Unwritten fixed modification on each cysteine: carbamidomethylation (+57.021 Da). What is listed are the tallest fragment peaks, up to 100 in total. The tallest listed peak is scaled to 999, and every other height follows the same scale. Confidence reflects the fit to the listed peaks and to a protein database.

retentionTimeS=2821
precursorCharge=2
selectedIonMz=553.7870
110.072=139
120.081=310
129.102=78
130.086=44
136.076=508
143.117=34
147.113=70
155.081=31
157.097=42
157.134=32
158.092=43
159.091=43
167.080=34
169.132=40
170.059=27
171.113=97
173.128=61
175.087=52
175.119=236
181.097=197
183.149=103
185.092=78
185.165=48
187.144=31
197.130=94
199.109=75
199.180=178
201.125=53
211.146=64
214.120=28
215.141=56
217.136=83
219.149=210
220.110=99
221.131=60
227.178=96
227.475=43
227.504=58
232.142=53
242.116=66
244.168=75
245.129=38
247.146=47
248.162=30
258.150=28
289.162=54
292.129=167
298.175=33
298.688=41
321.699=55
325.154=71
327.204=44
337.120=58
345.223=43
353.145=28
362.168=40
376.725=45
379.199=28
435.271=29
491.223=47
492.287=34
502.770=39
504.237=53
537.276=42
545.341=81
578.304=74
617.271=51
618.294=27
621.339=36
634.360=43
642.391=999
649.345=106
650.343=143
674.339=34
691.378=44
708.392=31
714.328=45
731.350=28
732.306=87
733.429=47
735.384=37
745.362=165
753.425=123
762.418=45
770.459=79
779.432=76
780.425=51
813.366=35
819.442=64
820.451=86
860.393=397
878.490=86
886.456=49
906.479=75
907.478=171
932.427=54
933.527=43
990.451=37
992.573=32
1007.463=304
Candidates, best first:
1. (ac)-MYQPSILGR (0.99)
Elemental formula: C49H79N13O14S
Monoisotopic mass: 1105.5590 Da
Error: +0.4 ppm
Matched intensity: 27%
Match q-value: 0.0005
Protein match: Transmembrane protease serine (LOC518437, E1BJM8)
Taxon: Bos taurus
Precursor neutral mass: 1105.559 Da
Labelled peaks: y6 = 642.391 | imm(Y) = 136.076 | y1 = 175.119 | y7-NH3 = 753.425 | y5 = 545.341 | y7 = 770.459 | b2 = 337.120 | y6++ = 321.699 | y2 = 232.142 | y7-H2O++ = 376.725 | y8 = 933.527 | y3 = 345.223 | y1-NH3 = 158.092 | internal PSI = 298.175

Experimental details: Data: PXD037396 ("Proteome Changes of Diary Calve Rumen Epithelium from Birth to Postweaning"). Species sampled: Bos taurus. Recorded for this sample: strain: Holstein; material: rumen epithelium. Proteins were proteolysed with trypsin. Acquired on Q Exactive HF with HCD.